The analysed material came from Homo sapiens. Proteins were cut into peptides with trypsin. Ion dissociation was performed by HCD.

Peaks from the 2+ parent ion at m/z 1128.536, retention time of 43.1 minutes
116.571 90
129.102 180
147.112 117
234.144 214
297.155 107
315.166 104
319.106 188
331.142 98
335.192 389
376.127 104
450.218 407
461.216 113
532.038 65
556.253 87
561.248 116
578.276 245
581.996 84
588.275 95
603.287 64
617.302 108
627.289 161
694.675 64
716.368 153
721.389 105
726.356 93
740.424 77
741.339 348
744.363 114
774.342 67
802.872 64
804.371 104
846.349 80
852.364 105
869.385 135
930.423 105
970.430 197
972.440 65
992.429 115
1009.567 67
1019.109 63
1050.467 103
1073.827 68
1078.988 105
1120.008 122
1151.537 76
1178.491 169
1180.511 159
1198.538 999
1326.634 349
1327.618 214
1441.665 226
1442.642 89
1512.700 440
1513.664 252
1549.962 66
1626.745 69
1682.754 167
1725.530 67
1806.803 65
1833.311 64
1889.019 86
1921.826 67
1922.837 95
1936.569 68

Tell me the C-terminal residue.
Lysine (K).

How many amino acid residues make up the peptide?
It has 21 residues.

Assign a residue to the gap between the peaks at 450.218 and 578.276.
Here the gap is 128.058, a match for glutamine (Q) with its residue mass of 128.059.

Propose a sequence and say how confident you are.
- VGVGTC[Carbamidomethyl]GIADKPMTQYQDTSK [secure]

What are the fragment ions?
147.112 = y1 | 234.144 = y2 | 335.192 = y3 | 450.218 = y4 | 578.276 = y5 | 741.339 = y6 | 869.385 = y7 | 1198.538 = y10 | 1326.634 = y11 | 1441.665 = y12 | 1512.700 = y13 | 972.440 = y17^2 | 1078.988 = y20^2 | 744.363 = b8 | 930.423 = b10 | 561.248 = y5-NH3 | 852.364 = y7-NH3 | 1180.511 = y10-H2O | 992.429 = y18-NH3^2 | 556.253 = b6-H2O | 726.356 = b8-H2O | 129.102 = a2 | 1120.008 = parent-NH3^2 | 315.166 = int ADK | 319.106 = int GTC[Carbamidomethyl] | 331.142 = int C[Carbamidomethyl]GI | 376.127 = int GTC[Carbamidomethyl]G

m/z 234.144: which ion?
m/z 234.144 is y2: the last 2 residues (SK), charge 1+.

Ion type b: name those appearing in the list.
b8 and b10.

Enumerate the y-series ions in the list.
y1, y2, y3, y4, y5, y6, y7, y10, y11, y12, y13, y17 and y20.

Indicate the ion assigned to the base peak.
m/z 1198.538 is labelled y10, which refers to the last 10 residues (PMTQYQDTSK), charge 1+.